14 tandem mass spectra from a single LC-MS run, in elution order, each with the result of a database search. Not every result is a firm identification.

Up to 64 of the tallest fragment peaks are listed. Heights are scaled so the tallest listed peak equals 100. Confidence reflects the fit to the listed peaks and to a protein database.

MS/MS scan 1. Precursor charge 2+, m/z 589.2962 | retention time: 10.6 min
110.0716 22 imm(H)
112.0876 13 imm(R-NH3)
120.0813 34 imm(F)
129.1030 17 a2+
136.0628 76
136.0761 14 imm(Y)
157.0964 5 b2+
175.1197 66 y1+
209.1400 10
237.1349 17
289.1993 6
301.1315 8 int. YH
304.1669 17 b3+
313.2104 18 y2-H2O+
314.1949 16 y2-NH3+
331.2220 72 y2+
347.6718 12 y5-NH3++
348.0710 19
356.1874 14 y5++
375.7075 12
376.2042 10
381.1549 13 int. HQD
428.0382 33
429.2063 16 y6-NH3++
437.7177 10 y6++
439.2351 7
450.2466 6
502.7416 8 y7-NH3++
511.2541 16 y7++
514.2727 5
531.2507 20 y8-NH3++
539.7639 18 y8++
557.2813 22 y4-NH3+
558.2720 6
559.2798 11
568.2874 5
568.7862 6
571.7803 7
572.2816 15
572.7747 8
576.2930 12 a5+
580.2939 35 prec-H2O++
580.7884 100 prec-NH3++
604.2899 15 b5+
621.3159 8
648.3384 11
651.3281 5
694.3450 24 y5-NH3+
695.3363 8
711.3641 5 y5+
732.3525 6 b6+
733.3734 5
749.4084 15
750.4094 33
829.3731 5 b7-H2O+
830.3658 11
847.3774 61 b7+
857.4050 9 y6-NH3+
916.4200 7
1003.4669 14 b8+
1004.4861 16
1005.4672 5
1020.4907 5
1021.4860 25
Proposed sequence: VGFYHQDRR
Match confidence: strong, 90%
Alternatives: nothing close

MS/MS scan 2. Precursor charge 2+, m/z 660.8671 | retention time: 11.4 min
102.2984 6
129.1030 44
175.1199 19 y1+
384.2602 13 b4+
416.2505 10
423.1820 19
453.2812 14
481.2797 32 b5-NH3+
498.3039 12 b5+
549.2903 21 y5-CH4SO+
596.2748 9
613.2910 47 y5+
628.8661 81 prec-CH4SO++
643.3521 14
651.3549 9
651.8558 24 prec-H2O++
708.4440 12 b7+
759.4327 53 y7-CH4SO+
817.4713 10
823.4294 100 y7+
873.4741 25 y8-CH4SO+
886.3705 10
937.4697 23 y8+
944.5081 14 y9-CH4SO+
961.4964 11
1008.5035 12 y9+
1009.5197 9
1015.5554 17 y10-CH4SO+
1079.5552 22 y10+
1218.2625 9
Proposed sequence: KLAANPIPGM(ox)HR
Match confidence: very strong, 98%
Alternatives: nothing close

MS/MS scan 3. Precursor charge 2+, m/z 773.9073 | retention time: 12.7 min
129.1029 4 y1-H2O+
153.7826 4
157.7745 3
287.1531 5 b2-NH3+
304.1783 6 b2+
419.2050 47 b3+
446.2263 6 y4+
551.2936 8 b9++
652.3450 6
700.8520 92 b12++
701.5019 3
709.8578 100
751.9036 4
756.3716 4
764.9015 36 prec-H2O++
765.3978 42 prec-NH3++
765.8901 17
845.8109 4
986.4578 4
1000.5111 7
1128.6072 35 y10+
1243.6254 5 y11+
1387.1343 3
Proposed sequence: FRDPQLTSRPSDK
Match confidence: strong, 90%
Alternatives: nothing close

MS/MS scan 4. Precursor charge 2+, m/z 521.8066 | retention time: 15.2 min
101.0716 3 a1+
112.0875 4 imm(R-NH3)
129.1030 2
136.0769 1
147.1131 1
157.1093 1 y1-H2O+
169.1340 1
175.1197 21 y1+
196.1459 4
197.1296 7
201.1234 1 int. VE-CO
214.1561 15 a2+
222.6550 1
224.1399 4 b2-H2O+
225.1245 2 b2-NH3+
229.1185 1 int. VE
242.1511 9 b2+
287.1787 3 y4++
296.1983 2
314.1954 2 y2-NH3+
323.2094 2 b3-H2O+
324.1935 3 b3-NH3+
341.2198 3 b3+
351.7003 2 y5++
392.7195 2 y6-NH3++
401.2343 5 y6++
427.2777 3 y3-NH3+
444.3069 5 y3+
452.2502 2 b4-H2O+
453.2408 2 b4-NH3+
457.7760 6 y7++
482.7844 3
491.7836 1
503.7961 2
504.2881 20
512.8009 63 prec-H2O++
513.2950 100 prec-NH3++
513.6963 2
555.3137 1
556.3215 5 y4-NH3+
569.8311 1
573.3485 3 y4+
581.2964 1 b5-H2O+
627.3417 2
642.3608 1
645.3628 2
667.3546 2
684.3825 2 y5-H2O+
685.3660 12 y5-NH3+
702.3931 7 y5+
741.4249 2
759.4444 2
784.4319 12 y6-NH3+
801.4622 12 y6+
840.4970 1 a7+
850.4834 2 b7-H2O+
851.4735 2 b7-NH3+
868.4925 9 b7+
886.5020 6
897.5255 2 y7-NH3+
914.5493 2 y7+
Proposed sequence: QLVEELRR
Match confidence: very strong, 99%
Alternatives: nothing close

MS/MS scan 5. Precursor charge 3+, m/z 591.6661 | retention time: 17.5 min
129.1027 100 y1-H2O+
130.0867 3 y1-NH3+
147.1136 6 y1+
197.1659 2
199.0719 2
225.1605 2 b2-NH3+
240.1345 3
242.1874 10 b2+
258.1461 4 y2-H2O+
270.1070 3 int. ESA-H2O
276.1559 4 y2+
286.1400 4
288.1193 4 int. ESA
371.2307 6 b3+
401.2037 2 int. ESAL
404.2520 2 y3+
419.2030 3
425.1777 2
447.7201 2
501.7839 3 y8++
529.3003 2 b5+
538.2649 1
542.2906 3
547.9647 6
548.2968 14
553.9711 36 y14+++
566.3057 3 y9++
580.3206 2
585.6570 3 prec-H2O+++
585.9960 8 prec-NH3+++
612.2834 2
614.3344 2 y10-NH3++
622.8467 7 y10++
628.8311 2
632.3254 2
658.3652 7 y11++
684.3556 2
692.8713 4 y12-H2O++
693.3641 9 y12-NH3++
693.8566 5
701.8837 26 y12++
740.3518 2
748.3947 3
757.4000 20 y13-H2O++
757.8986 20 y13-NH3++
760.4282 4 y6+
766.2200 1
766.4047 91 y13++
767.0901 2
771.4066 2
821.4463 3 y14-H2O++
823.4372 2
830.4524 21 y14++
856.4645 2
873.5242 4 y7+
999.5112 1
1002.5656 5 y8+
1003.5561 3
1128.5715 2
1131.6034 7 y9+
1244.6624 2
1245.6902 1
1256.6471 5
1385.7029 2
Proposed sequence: IKESALEEIAREKEK
Match confidence: very strong, 99%
Alternatives: nothing close

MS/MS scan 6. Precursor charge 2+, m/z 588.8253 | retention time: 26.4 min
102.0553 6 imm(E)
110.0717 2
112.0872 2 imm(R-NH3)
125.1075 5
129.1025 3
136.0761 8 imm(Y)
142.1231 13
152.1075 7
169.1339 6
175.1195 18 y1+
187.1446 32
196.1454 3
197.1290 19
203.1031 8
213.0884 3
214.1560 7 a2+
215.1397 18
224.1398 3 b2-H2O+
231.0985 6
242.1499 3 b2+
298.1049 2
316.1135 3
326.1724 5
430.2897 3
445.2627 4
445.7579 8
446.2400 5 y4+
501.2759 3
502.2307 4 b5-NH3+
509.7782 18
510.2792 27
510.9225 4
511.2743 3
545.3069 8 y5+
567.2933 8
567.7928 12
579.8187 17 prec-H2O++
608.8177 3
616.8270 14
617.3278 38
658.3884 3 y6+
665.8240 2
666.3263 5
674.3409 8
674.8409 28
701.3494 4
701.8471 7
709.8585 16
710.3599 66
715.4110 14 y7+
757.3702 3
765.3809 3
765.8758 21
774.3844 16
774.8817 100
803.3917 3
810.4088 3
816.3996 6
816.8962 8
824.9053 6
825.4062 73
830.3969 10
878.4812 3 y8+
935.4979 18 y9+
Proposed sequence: QLGYGLVEAAR
Match confidence: strong, 90%
Alternatives: nothing close

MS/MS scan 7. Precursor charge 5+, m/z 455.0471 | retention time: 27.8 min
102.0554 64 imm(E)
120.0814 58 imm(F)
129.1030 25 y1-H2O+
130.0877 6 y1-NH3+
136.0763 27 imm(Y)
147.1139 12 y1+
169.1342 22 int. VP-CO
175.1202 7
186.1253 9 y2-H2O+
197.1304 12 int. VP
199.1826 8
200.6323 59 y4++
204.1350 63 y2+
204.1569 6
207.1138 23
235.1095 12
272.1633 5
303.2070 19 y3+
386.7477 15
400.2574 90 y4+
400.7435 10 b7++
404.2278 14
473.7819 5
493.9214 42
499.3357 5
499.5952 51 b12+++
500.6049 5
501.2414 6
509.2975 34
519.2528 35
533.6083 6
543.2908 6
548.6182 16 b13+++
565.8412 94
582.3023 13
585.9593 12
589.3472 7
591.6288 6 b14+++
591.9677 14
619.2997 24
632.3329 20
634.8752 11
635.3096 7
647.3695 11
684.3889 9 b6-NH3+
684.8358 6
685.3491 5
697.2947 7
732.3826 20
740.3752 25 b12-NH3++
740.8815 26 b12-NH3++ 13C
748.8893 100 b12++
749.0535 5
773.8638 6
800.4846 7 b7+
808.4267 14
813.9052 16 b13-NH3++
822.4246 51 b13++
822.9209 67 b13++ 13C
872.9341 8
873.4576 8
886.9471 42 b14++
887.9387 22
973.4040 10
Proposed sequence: KVRPYGVYDRFDFEVPVGK
Match confidence: strong, 90%
Alternatives: nothing close

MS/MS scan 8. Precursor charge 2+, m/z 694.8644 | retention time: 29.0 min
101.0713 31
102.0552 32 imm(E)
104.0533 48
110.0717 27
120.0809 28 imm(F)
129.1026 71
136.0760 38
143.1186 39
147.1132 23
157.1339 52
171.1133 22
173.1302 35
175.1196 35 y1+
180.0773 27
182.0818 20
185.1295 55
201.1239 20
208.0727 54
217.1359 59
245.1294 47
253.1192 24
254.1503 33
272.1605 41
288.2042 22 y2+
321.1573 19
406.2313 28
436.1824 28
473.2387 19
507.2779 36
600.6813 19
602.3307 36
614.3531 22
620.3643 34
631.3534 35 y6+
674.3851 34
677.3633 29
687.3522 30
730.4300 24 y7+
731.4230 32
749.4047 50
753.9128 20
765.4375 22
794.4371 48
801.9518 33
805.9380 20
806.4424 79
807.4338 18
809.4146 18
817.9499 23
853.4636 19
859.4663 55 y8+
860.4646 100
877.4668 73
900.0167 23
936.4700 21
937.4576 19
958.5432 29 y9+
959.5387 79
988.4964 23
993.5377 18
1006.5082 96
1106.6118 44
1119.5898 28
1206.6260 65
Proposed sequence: DAPFVEVNGTALR
Match confidence: strong, 90%
Alternatives: nothing close

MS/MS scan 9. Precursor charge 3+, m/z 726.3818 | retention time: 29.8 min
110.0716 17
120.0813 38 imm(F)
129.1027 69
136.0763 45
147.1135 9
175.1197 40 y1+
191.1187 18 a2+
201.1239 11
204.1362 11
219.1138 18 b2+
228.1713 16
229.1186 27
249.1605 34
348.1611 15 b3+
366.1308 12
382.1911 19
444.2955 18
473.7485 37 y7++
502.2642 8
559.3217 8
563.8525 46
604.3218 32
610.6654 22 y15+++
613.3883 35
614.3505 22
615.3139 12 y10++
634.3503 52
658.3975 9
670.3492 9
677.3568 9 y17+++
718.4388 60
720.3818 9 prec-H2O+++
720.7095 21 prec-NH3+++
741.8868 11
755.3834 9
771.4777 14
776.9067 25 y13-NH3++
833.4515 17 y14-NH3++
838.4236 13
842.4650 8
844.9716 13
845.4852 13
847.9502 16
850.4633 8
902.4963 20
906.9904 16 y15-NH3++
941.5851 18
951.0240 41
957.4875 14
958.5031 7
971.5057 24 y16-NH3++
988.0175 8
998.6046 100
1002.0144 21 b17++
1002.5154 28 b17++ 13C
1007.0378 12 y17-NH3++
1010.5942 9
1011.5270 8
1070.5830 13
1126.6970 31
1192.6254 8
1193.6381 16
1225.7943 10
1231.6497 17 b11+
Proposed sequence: FAEFLALRPADRNQMLER
Match confidence: strong, 90%
Alternatives: nothing close

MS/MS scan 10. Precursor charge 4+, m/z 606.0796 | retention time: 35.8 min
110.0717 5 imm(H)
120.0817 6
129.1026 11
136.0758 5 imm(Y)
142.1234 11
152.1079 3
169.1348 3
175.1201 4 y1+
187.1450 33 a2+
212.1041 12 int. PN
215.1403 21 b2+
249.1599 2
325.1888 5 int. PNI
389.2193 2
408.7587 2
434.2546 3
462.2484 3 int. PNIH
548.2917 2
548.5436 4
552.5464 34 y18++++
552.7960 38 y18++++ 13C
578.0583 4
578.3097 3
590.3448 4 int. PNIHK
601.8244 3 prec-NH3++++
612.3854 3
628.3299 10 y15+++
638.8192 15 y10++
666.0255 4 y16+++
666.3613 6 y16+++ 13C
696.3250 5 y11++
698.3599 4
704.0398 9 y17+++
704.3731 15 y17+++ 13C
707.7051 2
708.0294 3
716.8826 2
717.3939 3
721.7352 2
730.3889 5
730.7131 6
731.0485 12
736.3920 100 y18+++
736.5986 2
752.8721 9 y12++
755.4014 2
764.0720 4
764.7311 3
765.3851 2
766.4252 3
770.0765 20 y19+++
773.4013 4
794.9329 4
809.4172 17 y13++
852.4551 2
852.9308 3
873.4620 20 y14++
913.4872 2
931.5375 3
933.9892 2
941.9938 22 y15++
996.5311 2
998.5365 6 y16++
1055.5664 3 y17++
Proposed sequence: ITPNIHKLLDNLRDTMYHAR
Match confidence: very strong, 99%
Alternatives: nothing close

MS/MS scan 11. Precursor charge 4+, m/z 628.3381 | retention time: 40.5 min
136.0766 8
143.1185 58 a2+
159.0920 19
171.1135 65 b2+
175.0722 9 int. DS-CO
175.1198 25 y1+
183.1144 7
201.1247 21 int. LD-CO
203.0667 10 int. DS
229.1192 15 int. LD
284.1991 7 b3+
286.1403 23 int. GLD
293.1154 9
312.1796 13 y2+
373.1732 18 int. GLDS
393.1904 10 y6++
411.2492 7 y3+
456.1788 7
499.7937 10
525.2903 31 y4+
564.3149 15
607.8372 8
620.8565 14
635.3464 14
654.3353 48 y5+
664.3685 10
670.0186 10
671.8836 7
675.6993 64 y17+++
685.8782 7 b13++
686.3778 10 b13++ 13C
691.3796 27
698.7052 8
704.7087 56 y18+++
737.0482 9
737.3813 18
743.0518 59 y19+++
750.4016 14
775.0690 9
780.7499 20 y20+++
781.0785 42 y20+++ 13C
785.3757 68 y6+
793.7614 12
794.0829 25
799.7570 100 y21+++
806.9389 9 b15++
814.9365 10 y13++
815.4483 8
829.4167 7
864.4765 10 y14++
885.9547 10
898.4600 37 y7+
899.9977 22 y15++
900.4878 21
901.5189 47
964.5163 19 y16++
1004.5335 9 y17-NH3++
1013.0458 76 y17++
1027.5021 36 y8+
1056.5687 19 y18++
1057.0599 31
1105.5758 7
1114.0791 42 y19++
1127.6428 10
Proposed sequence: IGLDSPEAVRKGFIEIMENVHR
Match confidence: very strong, 99%
Alternatives: nothing close

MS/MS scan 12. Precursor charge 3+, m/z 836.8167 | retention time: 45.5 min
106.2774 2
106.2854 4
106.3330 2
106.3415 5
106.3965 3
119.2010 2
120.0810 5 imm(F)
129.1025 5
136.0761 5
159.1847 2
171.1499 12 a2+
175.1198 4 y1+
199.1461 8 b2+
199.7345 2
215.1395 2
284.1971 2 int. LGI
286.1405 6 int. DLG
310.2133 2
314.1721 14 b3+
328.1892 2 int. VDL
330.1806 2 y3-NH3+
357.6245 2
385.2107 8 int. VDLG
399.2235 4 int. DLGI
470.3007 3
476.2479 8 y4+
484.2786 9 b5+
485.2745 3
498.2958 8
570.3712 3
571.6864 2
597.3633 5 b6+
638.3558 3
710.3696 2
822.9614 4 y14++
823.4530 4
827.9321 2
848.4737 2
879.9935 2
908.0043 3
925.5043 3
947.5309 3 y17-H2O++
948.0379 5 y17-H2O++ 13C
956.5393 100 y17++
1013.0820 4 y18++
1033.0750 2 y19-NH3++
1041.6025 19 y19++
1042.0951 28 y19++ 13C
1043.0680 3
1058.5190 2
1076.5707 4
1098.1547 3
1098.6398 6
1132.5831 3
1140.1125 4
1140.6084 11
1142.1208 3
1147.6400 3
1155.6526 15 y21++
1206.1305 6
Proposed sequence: VVDLGIPGILLFGIPREKDETAR
Match confidence: strong, 90%
Alternatives: nothing close

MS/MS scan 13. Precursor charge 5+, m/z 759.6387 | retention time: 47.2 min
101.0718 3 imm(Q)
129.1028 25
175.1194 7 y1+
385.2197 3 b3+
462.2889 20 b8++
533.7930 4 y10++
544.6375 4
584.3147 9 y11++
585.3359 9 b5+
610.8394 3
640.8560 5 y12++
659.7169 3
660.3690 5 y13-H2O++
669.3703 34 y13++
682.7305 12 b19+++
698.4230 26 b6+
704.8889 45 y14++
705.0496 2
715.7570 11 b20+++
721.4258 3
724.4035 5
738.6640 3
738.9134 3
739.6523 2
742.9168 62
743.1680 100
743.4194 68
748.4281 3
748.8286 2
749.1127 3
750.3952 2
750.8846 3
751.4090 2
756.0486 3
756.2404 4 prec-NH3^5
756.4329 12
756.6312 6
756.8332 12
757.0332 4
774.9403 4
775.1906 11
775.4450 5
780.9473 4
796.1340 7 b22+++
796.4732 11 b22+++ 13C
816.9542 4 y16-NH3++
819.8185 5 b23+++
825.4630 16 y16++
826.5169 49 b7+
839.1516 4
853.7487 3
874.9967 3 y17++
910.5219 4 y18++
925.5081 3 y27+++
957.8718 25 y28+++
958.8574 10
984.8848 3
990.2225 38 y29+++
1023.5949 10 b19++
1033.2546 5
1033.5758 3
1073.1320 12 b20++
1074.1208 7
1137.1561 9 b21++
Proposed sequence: RLDSLIKPPGSLGRLEELAVQLAGITGNPRPVVGDR
Match confidence: strong, 90%
Alternatives: nothing close

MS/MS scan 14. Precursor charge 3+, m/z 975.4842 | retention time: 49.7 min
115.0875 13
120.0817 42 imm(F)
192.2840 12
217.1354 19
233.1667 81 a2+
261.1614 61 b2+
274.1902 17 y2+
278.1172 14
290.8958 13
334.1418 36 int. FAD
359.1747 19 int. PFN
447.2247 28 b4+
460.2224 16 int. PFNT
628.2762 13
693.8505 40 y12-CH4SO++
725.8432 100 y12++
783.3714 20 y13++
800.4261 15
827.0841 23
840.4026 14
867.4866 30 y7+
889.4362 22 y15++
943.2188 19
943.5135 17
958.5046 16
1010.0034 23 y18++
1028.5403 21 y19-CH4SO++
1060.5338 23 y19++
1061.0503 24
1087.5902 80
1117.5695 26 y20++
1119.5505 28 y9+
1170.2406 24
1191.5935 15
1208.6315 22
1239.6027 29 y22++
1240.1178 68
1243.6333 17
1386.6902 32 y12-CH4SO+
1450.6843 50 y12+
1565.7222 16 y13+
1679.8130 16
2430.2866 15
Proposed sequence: IFADPFNTAGLVIDPSM(ox)HDGFIFEVR
Match confidence: moderate, 65%
Alternatives: IFADPFNTAGLVIDPSM(ox)HDGFLFEVR [very weak, 25%]

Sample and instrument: The origin of the sample is Desulfofundulus sp. TPOSR. Recorded for this sample: strain: TPOSR (DSM 110707); genome: GCF_011393055.1; material: cells; treatment: lactate (20 mM) as electron donor; time: mid-exponential phase. enzyme=trypsin. Mass spectrometer Orbitrap Exploris 480, fragmentation HCD.